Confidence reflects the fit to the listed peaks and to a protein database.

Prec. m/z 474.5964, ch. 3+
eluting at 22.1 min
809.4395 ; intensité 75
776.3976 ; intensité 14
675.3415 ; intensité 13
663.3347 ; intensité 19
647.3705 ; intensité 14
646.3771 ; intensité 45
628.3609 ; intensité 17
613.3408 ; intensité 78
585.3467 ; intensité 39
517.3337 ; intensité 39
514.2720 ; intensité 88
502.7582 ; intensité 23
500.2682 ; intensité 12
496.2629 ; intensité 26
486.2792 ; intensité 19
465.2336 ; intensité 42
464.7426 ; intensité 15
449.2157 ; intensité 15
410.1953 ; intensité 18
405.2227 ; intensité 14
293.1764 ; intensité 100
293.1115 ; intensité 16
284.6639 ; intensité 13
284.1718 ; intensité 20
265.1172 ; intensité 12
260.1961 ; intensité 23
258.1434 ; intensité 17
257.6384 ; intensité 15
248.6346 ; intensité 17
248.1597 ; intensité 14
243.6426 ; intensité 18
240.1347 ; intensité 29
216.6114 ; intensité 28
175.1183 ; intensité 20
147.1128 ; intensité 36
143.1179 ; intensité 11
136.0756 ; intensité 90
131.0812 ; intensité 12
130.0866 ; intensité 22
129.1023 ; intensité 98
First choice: AARQSVYEEKLK
Reliability: 0.99
Chemical formula: C62H104N18O20
Error: -0.0 ppm
Intensity explained: 68%
Taxon: Mus musculus
Neutral mass: 1420.767 Da
Peaks accounted for: y1-H2O 129.10; y1-NH3 130.09; imm. Y 136.08; y1 147.11; internal-EK-H2O 240.13; b5-H2O^2+ 248.63; b5^2+ 257.64; internal-EK 258.14; y2 260.20; internal-YE-CO 265.12; internal-YE 293.11; y6^2+ 405.22; a5 486.28; b5-H2O 496.26; internal-EEKL 500.27; b5 514.27; y4 517.33; a6 585.35; b6 613.34; y5-H2O 628.36; y5 646.38; b7 776.40; y6 809.44

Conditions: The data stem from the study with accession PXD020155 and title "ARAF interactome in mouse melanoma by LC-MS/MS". Organism: Mus musculus. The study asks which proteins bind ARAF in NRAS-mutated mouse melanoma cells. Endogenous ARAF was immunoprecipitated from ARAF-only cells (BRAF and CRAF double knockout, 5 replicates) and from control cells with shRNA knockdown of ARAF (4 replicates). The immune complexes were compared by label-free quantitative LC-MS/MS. Recorded for this sample: strain: NRAS-mutated mouse melanoma cells; material: cultured melanoma cells; medium: HAM F-12 with 10% fetal bovine serum; extract: anti-ARAF immunoprecipitation, on-bead tryptic digest. Protein digestion was performed with trypsin. Recorded with HCD fragmentation (instrument: Q Exactive HF-X).